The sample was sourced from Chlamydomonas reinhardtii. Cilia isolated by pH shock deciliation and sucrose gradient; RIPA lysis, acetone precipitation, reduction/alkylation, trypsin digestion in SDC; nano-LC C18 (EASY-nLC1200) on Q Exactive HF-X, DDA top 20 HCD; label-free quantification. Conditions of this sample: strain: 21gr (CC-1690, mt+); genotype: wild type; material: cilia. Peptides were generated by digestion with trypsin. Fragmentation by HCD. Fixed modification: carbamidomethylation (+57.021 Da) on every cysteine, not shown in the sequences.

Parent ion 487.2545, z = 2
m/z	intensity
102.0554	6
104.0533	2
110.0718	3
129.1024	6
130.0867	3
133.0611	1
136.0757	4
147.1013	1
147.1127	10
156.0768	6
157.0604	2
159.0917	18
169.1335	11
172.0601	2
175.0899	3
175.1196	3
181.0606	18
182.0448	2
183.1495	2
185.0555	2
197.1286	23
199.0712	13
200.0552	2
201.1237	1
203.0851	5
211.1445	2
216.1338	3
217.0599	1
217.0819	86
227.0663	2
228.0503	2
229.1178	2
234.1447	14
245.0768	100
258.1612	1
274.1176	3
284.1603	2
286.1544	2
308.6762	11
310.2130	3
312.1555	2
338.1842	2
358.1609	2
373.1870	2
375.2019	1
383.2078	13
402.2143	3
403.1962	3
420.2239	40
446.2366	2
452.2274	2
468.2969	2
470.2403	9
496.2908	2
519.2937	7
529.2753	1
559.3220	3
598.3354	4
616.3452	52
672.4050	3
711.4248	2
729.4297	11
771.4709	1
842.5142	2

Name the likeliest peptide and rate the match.
DELPVWSK
Match probability: 99%

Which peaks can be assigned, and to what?
imm(E) (102.0554), y1-H2O (129.1024), y1-NH3 (130.0867), y1 (147.1127), imm(W) (159.0917), PV-CO internal (169.1335), LP-CO internal (183.1495), PV internal (197.1286), LP internal (211.1445), y2-H2O (216.1338), a2 (217.0819), b2-H2O (227.0663), y2 (234.1447), b2 (245.0768), VW-CO internal (258.1612), WS internal (274.1176), VW internal (286.1544), y5++ (308.6762), LPV internal (310.2130), b3 (358.1609), VWS internal (373.1870), PVW internal (383.2078), y3-H2O (402.2143), y3-NH3 (403.1962), y3 (420.2239), PVWS internal (470.2403), LPVW internal (496.2908), y4 (519.2937), y5-H2O (598.3354), y5 (616.3452), y6-H2O (711.4248), y6 (729.4297)

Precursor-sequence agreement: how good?
Error +2.9 ppm vs. calculated m/z 487.2531.

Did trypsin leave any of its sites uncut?
It has none.

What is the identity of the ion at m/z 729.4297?
The peak at m/z 729.4297 belongs to y6, i.e. the last 6 residues (LPVWSK), charge 1+.

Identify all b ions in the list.
b2 and b3.